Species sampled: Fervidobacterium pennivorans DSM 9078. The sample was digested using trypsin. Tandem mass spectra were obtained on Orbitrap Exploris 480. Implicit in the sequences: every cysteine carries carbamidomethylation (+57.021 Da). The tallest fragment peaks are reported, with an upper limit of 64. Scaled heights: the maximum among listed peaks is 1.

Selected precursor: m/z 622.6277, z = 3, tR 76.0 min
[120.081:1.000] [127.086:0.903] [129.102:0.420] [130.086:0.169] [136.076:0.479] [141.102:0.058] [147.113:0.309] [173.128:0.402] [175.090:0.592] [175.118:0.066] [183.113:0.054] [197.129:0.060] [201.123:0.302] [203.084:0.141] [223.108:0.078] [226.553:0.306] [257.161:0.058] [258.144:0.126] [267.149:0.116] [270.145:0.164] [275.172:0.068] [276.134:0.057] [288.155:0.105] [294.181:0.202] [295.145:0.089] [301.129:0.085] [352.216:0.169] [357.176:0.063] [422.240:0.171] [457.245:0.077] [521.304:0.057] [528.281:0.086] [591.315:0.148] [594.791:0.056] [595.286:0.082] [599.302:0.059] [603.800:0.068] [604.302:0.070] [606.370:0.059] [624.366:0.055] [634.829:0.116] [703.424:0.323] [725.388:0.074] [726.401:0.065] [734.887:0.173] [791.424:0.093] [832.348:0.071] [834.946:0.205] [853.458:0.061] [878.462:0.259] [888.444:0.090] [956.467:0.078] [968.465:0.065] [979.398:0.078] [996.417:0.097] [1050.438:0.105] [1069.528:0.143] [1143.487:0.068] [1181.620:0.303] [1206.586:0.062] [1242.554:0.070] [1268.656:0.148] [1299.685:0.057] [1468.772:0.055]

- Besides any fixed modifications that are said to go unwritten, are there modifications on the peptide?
  None.

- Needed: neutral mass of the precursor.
  In daltons, 1864.861, from (m/z − 1.00728) × 3.

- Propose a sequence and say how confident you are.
  1. AMFFYHTDGQFVFQK, 0.99

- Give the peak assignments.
  120.081 (F immonium) | 129.102 (y1-18) | 130.086 (y1-17) | 136.076 (Y immonium) | 147.113 (y1) | 175.090 (a2) | 203.084 (b2) | 257.161 (y2-18) | 258.144 (y2-17) | 275.172 (y2) | 422.240 (y3) | 521.304 (y4) | 594.791 (y10-18^2) | 595.286 (y10-17^2) | 603.800 (y10^2) | 604.302 (y10^2 13C) | 853.458 (y7) | 968.465 (y8) | 1069.528 (y9) | 1206.586 (y10)
Looks chimeric with: TGEHFMEFAIPGFVKR (3+), giving 175.118 (y1) | 606.370 (y5) | 703.424 (y6) | 979.398 (b8) | 1050.438 (b9)